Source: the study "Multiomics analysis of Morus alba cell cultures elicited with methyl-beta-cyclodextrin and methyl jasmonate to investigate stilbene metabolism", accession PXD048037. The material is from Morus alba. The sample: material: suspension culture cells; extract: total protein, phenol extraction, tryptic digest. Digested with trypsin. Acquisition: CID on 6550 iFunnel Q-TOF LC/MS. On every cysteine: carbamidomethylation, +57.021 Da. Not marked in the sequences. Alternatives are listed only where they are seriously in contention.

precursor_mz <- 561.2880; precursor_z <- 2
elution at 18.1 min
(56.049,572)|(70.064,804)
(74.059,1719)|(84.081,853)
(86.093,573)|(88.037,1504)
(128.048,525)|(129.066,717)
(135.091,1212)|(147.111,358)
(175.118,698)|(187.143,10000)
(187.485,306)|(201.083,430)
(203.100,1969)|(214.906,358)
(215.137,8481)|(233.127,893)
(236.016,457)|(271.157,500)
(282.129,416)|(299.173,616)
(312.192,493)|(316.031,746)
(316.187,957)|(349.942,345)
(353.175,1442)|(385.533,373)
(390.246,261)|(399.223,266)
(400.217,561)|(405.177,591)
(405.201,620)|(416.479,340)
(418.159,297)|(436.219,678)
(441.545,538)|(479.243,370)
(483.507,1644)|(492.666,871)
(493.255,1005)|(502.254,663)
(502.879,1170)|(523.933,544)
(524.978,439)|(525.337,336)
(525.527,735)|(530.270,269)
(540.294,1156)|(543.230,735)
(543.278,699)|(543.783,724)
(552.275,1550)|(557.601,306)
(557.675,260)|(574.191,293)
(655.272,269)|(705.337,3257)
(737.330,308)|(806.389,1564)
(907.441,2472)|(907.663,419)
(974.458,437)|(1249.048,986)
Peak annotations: 147.111 -> y1, 479.243 -> y5, 705.337 -> y7, 353.175 -> y7²⁺, 806.389 -> y8, 907.441 -> y9, 215.137 -> b2, 316.187 -> b3, 502.254 -> y10-NH3²⁺, 399.223 -> b4-H2O, 74.059 -> a1, 187.143 -> a2, 552.275 -> p-H2O²⁺, 70.064 -> Imm-P, 84.081 -> Imm-K-NH3
Possible identities:
1. TLTTPETGSSK 0.98
Precursor mass error: +0.2 ppm